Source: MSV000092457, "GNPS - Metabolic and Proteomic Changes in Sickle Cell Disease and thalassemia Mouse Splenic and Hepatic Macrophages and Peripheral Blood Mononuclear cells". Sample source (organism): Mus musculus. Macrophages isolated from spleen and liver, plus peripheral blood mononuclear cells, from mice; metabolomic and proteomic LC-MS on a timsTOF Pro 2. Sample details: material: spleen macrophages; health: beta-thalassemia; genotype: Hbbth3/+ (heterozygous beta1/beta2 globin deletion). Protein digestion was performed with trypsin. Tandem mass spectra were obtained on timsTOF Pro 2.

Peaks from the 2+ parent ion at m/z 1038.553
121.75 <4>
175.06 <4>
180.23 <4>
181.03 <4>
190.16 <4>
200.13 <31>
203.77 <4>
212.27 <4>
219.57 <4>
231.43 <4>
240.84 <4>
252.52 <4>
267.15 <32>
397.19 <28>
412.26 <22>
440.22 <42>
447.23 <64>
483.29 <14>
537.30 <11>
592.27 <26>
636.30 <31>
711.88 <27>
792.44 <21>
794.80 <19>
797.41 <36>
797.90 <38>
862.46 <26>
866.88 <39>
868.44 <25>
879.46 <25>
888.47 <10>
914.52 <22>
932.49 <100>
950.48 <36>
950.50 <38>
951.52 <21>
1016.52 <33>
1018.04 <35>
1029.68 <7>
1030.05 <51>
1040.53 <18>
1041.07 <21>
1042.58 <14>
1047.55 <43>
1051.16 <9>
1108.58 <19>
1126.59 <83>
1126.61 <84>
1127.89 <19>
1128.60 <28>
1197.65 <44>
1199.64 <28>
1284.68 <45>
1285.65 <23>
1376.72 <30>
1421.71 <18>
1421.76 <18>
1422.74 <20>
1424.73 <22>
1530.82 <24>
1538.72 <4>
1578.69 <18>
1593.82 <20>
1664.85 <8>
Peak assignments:
447.23 y4
932.49 y9
1126.61 y11
1197.65 y12
1284.68 y13
1421.71 y14
1593.82 y16
797.41 y16++
1664.85 y17
868.44 y18++
412.26 b4
483.29 b5
792.44 b8
879.46 b9
950.50 b10
1047.55 b11
1530.82 b16
1108.58 y11-H2O
537.30 b6-NH3
1030.05 precursor-NH3++
What it could be:
* INLAAATHSAPPFPAAVGSQR, probability 0.99
Calculated monoisotopic mass: 2075.0912 Da | Matched intensity: 44% | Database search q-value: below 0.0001 | Precursor neutral mass: 2075.091 Da